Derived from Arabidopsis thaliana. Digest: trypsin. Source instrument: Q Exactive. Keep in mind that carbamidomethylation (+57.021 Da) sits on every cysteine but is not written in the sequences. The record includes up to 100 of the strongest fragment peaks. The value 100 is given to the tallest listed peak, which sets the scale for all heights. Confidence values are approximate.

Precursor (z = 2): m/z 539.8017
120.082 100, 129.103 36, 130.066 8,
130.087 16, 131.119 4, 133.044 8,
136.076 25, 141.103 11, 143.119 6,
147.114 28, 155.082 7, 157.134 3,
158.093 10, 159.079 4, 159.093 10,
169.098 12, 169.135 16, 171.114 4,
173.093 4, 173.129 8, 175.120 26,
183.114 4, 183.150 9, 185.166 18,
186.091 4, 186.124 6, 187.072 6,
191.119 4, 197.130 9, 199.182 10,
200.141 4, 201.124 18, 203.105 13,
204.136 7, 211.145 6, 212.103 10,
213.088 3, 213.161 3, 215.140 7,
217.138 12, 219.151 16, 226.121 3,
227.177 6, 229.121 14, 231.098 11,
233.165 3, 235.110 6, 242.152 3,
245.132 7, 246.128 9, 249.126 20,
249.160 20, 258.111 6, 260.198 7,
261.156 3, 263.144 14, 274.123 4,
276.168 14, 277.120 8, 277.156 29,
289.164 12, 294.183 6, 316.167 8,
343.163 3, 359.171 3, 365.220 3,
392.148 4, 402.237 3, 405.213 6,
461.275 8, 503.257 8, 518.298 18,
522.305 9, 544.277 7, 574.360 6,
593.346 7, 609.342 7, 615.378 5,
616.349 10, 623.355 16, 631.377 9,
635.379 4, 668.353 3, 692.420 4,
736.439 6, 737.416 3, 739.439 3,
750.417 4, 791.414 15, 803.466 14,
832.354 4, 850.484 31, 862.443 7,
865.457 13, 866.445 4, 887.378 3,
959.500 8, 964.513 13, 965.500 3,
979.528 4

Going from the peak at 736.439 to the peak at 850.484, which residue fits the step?
Measured gap 114.045 versus residue mass 114.043: a match to asparagine (N).

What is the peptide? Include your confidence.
{"VENLTSFLR": 0.99}

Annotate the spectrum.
{"y1 +R": 175.120, "y4 +SFL": 522.305, "y5 +T": 623.355, "y6 +L": 736.439, "y7 +N": 850.484, "y8 +E": 979.528, "b2 +VE": 229.121, "b3 +N": 343.163, "y1-NH3": 158.093, "a2": 201.124, "F immonium": 120.082}

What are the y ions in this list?
y1, y4, y5, y6, y7 and y8.

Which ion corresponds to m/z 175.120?
At m/z 175.120 the ion is y1, which denotes the last residue (R), charge 1+.

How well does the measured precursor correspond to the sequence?
m/z calculated: 539.7982. Resulting error: +6.5 ppm.

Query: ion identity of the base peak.
For m/z 120.082, the assignment is F immonium: the immonium ion of phenylalanine.